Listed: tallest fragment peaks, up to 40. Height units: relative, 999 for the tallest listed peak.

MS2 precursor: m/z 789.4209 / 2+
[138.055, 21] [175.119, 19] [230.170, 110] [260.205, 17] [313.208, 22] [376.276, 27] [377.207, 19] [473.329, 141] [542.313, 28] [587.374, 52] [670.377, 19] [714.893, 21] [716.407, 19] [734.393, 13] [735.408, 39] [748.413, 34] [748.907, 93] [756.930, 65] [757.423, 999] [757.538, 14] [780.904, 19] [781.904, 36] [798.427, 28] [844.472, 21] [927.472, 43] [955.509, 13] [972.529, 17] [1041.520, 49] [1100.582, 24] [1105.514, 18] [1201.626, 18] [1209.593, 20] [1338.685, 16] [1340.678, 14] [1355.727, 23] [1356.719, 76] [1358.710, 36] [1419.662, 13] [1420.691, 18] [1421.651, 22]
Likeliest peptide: (tmt)-M(ox)TQQQENPK(tmt)
Match confidence: 99%
Modifications: a TMT 6/10/11-plex tag on the N-terminus, oxidation on M1 and a TMT 6/10/11-plex tag on K9 | Calculated monoisotopic mass: 1576.8285 Da | Precursor mass error: -0.8 ppm | Explained intensity: 72%
Peak labels:
y1 376.276
y2 473.329
y3 587.374
y4 716.407
y5 844.472
y6 972.529
y7 1100.582
y8 1201.626
b1 377.207
b7 1105.514
y6-NH3 955.509
b3-CH4SO 542.313
b4-CH4SO 670.377
b5-CH4SO 798.427
b6-CH4SO 927.472
b7-CH4SO 1041.520
parent-CH4SO++ 757.423
parent-NH3++ 780.904
intact tag 230.170

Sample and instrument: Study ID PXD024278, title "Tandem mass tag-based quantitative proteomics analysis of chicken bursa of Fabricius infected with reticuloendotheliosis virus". Taxon: Gallus gallus. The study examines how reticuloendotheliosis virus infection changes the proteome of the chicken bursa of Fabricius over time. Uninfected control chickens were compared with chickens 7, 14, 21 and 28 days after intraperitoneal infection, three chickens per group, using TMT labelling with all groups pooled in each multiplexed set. Digestion was done with trypsin. The mass spectrometer used was Q Exactive Plus, with HCD as the fragmentation method.